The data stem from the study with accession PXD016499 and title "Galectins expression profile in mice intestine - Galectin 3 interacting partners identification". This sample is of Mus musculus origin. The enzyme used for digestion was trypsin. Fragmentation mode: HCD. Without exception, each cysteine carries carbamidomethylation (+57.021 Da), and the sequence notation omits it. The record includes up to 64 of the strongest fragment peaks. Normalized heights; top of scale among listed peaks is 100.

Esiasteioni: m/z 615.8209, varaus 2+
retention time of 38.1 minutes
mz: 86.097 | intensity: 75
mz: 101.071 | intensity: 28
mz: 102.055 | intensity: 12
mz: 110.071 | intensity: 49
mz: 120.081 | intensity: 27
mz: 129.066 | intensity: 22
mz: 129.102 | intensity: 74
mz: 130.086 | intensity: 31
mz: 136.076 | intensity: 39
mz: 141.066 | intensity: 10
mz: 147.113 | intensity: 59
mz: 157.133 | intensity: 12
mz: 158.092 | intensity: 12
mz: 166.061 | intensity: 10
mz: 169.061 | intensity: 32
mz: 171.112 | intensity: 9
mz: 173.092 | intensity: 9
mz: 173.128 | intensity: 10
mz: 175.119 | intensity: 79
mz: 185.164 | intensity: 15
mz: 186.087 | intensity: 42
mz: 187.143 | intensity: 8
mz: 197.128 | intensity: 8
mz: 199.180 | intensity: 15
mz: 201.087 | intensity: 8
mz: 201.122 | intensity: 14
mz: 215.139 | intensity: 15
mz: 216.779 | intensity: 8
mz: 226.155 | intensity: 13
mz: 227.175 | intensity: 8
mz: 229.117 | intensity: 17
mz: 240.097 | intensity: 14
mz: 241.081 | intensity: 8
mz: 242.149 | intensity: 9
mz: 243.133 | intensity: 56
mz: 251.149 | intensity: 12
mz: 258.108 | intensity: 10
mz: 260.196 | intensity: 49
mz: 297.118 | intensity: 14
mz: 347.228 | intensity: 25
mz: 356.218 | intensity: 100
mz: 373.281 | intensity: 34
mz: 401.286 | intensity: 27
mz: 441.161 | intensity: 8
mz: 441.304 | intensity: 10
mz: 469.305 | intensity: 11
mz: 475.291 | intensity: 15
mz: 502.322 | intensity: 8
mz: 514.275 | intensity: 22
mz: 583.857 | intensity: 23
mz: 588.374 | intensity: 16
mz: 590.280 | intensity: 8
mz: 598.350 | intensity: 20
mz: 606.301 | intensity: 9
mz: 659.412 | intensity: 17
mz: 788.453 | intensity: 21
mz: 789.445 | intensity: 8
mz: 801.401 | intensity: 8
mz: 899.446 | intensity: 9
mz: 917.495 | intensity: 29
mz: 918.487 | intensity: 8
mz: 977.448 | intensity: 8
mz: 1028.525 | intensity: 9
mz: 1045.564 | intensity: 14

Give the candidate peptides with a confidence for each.
GQQEEALQSLK (99%)

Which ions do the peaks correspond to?
imm L/I 86.097; imm Q 101.071; imm E 102.055; y1-18 129.102; y1-17 130.086; y1 147.113; a2 158.092; b2-17 169.061; b2 186.087; y2 260.196; b3-17 297.118; y3 347.228; y4 475.291; y9-18^2+ 514.275; y5 588.374; y6 659.412; y7 788.453; y8 917.495; y9-17 1028.525; y9 1045.564

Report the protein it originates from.
Interferon induced protein with tetratricpeptide repeats 1B like 1 (Ifit1bl1, E9PXF7), residues 74 to 84.